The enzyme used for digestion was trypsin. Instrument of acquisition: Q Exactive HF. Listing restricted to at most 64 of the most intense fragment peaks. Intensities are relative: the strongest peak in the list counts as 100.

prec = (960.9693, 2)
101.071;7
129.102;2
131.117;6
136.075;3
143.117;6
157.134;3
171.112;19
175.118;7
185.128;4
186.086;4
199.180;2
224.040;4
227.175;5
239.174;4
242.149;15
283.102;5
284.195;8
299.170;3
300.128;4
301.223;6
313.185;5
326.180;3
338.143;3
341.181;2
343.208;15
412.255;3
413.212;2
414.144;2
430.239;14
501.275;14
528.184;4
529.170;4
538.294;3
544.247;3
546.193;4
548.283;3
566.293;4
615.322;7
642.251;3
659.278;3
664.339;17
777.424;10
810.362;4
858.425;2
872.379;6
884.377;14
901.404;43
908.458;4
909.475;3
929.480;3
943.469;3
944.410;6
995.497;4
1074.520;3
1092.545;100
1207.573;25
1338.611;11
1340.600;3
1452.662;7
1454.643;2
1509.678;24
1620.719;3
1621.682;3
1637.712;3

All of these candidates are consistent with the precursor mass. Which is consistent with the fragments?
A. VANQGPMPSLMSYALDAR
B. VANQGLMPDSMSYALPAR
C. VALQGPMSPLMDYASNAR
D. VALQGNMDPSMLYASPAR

D

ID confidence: high
Interpreted peaks: imm Q (101.071); imm Y (136.075); a2 (143.117); int(AL-CO) (157.134); b2 (171.112); y1 (175.118); int(AL) (185.128); int(QG) (186.086); int(LQ) (242.149); b3 (284.195); int(LQG) (299.170); int(QGN) (300.128); int(ALQ) (313.185); y3-NH3 (326.180); y3 (343.208); b4 (412.255); y4-NH3 (413.212); y4 (430.239); y5 (501.275); b6-NH3 (566.293); y6 (664.339); y7 (777.424); y15-H2O++ (810.362); y8 (908.458); y9 (995.497); y10 (1092.545); y11 (1207.573); y12 (1338.611); y13 (1452.662); y14 (1509.678); y15-NH3 (1620.719)